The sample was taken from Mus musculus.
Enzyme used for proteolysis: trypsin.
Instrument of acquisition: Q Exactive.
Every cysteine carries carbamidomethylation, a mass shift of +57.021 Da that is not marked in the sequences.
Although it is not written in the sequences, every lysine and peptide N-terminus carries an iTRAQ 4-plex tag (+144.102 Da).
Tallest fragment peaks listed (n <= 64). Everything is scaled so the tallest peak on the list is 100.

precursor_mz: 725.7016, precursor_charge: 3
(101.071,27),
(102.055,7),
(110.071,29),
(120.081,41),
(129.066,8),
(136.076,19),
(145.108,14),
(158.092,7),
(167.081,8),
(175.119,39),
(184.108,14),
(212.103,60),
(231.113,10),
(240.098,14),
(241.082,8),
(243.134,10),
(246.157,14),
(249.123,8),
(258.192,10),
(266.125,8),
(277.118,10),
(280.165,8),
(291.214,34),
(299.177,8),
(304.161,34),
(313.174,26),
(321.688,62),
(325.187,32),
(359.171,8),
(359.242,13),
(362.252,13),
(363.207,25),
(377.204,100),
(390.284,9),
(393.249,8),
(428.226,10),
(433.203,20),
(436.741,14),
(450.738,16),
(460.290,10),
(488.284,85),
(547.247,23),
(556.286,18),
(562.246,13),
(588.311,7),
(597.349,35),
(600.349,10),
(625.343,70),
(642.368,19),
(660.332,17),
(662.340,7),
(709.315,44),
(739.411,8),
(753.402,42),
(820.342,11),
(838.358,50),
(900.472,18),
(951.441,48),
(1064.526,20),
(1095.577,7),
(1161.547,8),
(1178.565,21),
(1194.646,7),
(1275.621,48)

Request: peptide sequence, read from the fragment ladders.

Precursor (3+) at m/z 725.7016: neutral mass 2174.083 Da.

For the y series, read from the C-terminus and start from water plus a proton (19.018):
y1 175.119: +156.101 = R
y2 304.161: +129.042 = E
y3 433.203: +129.042 = E
y4 562.246: +129.043 = E
y5 709.315: +147.069 = F
y6 838.358: +129.043 = E
y7 951.441: +113.083 = L/I
y8 1064.526: +113.085 = L/I
y9 1178.565: +114.039 = N
y10 1275.621: +97.056 = P
How far from the last y ion to MH+? 899.47 = a gap of unknown composition

From a start of one proton (1.007), the b ions read from the N-terminal end:
b1 246.157: +245.150 = T with the terminal +144.10
b2 359.242: +113.085 = L/I
b3 488.284: +129.042 = E
b4 625.343: +137.059 = H
b5 753.402: +128.059 = Q
b6 900.472: +147.070 = F

It matches TLEHQFPNLLEFEEER, which is 2174.077 Da by calculation. The mass differences alone cannot distinguish L from I.

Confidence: 0.99
Annotated peaks: 175.119 = y1, 304.161 = y2, 433.203 = y3, 562.246 = y4, 709.315 = y5, 838.358 = y6, 951.441 = y7, 1064.526 = y8, 1178.565 = y9, 1275.621 = y10, 246.157 = b1, 359.242 = b2, 488.284 = b3, 625.343 = b4, 313.174 = b4++, 753.402 = b5, 377.204 = b5++, 900.472 = b6, 450.738 = b6++, 556.286 = b8++, 158.092 = y1-NH3, 820.342 = y6-H2O, 1161.547 = y9-NH3, 460.290 = a3, 597.349 = a4, 184.108 = int. PN-CO, 212.103 = int. PN, 243.134 = int. LE, 249.123 = int. EF-CO, 266.125 = int. HQ, 277.118 = int. EF, 325.187 = int. PNL, 359.171 = int. FPN, 101.071 = imm(Q), 102.055 = imm(E), 110.071 = imm(H), 120.081 = imm(F), 145.108 = cleaved tag